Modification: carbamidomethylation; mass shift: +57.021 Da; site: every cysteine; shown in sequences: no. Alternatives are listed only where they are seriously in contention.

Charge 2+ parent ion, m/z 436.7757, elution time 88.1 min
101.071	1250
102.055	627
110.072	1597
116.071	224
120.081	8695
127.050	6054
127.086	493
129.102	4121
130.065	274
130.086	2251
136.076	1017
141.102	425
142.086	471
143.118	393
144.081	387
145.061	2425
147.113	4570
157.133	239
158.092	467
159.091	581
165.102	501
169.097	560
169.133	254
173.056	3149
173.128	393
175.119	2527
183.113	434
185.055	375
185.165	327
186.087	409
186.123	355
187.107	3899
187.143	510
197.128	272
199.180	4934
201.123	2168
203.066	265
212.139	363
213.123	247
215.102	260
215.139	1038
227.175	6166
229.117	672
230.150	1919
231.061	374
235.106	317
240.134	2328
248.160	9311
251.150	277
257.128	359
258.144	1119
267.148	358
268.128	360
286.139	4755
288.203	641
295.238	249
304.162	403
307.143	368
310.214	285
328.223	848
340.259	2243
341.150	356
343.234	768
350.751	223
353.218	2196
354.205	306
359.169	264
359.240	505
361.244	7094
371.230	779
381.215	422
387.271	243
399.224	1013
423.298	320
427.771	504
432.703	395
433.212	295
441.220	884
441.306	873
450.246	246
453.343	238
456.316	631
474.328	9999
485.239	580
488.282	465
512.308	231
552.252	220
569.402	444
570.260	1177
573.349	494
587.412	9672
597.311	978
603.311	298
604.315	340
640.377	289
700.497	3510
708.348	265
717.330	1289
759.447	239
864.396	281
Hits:
* GDLLILTK [99%]
Mods: none | Molecular formula: C40H73N9O12 | Matched intensity: 63% | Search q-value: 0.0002 | Protein: Unconventional myosin-VIIb (Myo7b, Q99MZ6) | Protein's organism: Mus musculus | Precursor neutral mass: 871.537 Da
Peak identities:
129.10 → y1-H2O
130.09 → y1-NH3
145.06 → a2
147.11 → y1
173.06 → b2
187.14 → internal LT-CO
197.13 → internal LT-H2O
199.18 → internal LL-CO
201.12 → internal DL-CO
215.14 → internal LT
227.18 → internal LL
229.12 → internal DL
230.15 → y2-H2O
248.16 → y2
258.14 → a3
268.13 → b3-H2O
286.14 → b3
310.21 → internal ILT-H2O
328.22 → internal ILT
340.26 → internal LLI
343.23 → y3-H2O
350.75 → y6(2+)
361.24 → y3
371.23 → a4
381.22 → b4-H2O
399.22 → b4
427.77 → precursor-H2O(2+)
441.31 → internal LILT
453.34 → internal LLIL
456.32 → y4-H2O
474.33 → y4
512.31 → b5
569.40 → y5-H2O
587.41 → y5
700.50 → y6

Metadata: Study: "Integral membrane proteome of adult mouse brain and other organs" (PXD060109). The sample was sourced from Mus musculus. Sample details: genotype: wild type; material: kidney; extract: integral membrane fraction (carbonate-extracted); time: adult. Enzyme: trypsin.